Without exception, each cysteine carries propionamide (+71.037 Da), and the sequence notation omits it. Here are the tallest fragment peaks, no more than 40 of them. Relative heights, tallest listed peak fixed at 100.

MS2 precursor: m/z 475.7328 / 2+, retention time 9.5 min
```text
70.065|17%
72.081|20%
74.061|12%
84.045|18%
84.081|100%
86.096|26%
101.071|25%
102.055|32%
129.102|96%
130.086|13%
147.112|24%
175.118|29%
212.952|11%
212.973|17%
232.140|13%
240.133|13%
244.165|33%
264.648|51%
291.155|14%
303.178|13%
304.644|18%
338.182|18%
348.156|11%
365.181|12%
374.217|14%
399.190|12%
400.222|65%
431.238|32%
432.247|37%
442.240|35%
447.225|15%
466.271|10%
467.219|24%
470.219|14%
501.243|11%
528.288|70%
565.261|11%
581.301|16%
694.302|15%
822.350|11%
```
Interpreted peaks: 147.112 is y1 +K, 365.181 is y2 +W(+31.99), 565.261 is y4 +AE, 694.302 is y5 +E, 822.350 is y6 +Q, 129.102 is y1-H2O, 130.086 is y1-NH3, 348.156 is y2-NH3, 240.133 is b2-NH3, 467.219 is precursor-NH3(2+), 84.045 is imm. E-H2O, 84.081 is imm. K-NH3, 101.071 is imm. Q, 102.055 is imm. E
First choice: KQEAEW(+31.99)K
Probability: 0.40
Precursor neutral mass: 949.451 Da

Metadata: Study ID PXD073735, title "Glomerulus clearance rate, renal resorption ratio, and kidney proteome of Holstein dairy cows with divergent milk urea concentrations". Taxon: Bos taurus. Sample details: strain: German Holstein; material: kidney cortex and medulla; medium: total mixed ration, 15% crude protein. The proteins underwent trypsin digestion. Measured on Q Exactive HF.